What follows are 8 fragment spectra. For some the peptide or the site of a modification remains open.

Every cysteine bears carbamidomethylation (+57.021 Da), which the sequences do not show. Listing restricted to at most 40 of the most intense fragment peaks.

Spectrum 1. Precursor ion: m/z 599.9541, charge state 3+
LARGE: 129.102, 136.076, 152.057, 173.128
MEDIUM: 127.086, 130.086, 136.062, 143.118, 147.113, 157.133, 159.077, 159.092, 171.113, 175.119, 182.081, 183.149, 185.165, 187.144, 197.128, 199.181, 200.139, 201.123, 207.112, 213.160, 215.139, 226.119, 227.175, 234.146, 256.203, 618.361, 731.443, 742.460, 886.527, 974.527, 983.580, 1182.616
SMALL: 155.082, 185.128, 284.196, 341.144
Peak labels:
* 147.113 = y1 +K
* 234.146 = y2 +S
* 201.123 = b2 +SI
* 129.102 = y1-H2O
* 130.086 = y1-NH3
* 173.128 = a2
Sequences that fit: {"SIEDFAHSSFQMALSK": 0.60, "anything else": 0.40}
Precursor neutral mass: 1796.840 Da

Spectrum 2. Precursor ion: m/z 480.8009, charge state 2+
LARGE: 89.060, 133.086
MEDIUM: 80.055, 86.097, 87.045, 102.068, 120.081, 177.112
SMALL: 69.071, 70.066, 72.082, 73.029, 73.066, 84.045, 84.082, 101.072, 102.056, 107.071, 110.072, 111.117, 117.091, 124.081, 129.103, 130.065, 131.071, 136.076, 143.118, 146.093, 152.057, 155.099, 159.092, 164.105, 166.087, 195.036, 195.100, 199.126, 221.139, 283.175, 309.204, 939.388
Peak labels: no ion series assigned
Sequences that fit: none found
Precursor neutral mass: 959.587 Da

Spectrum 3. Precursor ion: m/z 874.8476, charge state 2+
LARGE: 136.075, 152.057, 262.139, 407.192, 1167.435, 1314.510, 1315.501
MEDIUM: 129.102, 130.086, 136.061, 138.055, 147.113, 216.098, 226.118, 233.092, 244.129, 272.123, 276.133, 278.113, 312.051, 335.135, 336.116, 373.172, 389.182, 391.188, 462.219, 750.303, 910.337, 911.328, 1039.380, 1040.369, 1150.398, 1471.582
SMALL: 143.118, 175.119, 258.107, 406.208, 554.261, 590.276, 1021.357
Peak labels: no ion series assigned
Sequences that fit: unidentified
Precursor neutral mass: 1747.681 Da

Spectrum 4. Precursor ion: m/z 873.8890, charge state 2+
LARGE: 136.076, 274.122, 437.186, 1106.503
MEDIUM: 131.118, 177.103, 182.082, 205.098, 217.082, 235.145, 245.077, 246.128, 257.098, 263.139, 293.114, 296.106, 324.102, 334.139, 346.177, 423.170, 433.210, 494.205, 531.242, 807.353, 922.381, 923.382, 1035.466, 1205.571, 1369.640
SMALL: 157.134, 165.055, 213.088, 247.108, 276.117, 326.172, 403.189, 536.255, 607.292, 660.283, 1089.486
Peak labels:
* 531.242 = y4
* 274.122 = b2 +CI
* 246.128 = a2
Sequences that fit: {"CIACPQGCLRCSHK": 0.45, "anything else": 0.55}
Precursor neutral mass: 1745.763 Da

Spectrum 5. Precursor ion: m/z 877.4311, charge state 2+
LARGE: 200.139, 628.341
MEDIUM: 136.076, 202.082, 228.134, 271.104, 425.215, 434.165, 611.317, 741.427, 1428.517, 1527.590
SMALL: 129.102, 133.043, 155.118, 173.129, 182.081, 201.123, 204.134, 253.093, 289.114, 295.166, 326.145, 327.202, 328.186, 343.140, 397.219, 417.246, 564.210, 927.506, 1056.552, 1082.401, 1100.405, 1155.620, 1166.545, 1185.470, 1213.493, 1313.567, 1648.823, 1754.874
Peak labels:
* 927.506 = y7
* 1056.552 = y8 +E
Sequences that fit: {"QAHVDFEAM[Oxidation]LRQHR": 0.55, "anything else": 0.45}
Precursor neutral mass: 1752.848 Da

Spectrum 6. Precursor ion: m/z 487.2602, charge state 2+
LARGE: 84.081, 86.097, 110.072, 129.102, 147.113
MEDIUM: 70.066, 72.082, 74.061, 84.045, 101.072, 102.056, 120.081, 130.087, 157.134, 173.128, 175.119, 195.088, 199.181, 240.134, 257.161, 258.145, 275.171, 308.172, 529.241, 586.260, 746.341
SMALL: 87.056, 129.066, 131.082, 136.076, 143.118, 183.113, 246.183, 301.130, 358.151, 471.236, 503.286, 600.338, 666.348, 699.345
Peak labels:
* 147.113 = y1 +K
* 275.171 = y2 +Q
* 503.286 = y4 +DI
* 666.348 = y5 +Y
* 308.172 = b3 +GLH
* 471.236 = b4 +Y
* 586.260 = b5 +D
* 699.345 = b6 +I
* 129.102 = y1-H2O
* 130.087 = y1-NH3
* 257.161 = y2-H2O
* 258.145 = y2-NH3
* 143.118 = a2
* 301.130 = internal-HY
* 529.241 = internal-LHYD
* 84.045 = imm(Q-NH3)
* 84.081 = imm(K-NH3)
* 86.097 = imm(L/I)
* 101.072 = imm(Q)
* 110.072 = imm(H)
* 136.076 = imm(Y)
Sequences that fit: {"GLHYDIQK": 0.85, "anything else": 0.15}
Error: +3.0 ppm
Share of listed intensity explained: 69%
Protein: 5'-nucleotidase domain containing 2 (Nt5dc2, A0A2I3BR81)
Precursor neutral mass: 972.506 Da

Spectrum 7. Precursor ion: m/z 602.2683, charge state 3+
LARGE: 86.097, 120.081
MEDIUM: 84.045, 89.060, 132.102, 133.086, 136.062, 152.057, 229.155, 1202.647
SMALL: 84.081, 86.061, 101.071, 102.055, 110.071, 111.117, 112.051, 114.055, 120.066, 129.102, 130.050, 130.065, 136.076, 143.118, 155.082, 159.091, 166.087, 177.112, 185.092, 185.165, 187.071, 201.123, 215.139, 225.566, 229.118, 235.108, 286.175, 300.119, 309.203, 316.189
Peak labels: no ion series assigned
Sequences that fit: unknown
Precursor neutral mass: 1803.783 Da

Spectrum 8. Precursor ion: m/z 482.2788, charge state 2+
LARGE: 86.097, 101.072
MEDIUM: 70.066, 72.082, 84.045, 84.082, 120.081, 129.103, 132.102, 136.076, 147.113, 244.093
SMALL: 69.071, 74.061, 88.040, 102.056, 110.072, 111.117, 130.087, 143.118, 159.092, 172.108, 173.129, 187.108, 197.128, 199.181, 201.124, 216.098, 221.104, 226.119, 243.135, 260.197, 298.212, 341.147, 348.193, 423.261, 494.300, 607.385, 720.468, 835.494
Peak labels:
* 147.113 = y1 +K
* 494.300 = y4 +LAY
* 607.385 = y5 +L
* 835.494 = y7 +VE
* 129.103 = y1-H2O
* 130.087 = y1-NH3
* 101.072 = a1
* 243.135 = internal-EL
* 298.212 = internal-LLA
* 348.193 = internal-LAY
* 72.082 = imm(V)
* 84.045 = imm(E-H2O)
* 84.082 = imm(K-NH3)
* 86.097 = imm(L/I)
* 102.056 = imm(E)
* 136.076 = imm(Y)
Sequences that fit: {"QVELLAYK": 0.60, "AEGVLSFLK": 0.15, "anything else": 0.25}
More than one sequence is compatible with the scan.
Precursor neutral mass: 962.543 Da

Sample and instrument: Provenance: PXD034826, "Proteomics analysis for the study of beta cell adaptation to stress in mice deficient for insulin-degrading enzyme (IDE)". The biological material was derived from Mus musculus. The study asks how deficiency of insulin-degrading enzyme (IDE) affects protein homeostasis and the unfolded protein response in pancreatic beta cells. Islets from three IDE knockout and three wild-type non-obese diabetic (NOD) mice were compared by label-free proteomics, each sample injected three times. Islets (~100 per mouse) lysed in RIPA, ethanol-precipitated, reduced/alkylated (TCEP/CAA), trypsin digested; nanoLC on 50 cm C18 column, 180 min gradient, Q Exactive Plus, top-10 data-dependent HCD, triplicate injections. For digestion, trypsin was used. Note that fragments of known charge are reported as if singly charged.